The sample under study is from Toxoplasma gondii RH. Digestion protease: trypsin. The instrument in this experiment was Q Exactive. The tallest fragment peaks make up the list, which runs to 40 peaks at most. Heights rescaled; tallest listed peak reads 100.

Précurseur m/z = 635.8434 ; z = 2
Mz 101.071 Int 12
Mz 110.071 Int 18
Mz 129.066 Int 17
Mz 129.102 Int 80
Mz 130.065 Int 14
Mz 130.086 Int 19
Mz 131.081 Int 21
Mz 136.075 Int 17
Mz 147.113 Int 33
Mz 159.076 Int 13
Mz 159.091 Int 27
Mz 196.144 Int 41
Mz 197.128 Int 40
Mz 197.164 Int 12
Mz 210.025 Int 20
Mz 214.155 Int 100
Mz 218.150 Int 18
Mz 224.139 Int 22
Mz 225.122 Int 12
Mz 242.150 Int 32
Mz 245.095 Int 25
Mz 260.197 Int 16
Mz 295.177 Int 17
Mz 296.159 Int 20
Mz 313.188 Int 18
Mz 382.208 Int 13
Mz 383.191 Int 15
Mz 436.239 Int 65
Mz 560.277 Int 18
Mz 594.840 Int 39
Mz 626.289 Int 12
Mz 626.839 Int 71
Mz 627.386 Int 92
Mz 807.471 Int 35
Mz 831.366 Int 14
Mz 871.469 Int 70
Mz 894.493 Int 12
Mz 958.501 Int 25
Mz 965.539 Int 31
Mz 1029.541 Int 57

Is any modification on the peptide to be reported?
Yes, the peptide carries oxidation on M6.

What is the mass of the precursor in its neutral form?
Evaluating 2 × (m/z − 1.00728) gives 1269.672 Da.

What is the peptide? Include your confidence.
QIASPM(ox)PGNVLK - firm, 98%

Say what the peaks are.
a1 = 101.071, y1-H2O = 129.102, y1-NH3 = 130.086, internal-AS-CO = 131.081, y1 = 147.113, internal-AS = 159.076, a2 = 214.155, b2-H2O = 224.139, b2-NH3 = 225.122, b2 = 242.150, internal-PM(ox) = 245.095, y2 = 260.197, b3-H2O = 295.177, b3-NH3 = 296.159, b3 = 313.188, b4-H2O = 382.208, b4-NH3 = 383.191, y8^2 = 436.239, precursor-H2O^2 = 626.839, y6 = 627.386, y8-CH4SO = 807.471, y8 = 871.469, y9 = 958.501, y10-CH4SO = 965.539, y10 = 1029.541